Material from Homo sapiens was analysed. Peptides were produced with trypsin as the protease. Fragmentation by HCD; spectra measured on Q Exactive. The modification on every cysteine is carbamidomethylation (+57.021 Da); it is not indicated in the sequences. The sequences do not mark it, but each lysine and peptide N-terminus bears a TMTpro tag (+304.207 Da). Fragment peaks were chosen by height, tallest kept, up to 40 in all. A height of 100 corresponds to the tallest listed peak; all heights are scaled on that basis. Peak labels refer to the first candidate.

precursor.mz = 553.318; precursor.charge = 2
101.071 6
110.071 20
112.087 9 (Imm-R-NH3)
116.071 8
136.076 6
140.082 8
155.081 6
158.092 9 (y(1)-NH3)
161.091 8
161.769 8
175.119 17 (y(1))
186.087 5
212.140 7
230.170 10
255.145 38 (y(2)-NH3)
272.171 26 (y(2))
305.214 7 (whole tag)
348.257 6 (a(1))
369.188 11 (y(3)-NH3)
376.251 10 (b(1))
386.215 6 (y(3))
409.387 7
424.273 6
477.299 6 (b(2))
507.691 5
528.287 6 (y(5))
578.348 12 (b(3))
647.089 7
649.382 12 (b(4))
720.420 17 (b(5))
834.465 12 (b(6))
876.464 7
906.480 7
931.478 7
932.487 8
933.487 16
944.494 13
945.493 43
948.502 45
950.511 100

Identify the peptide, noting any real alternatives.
{"ATTAANPR": 0.99}

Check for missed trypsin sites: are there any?
No site was missed.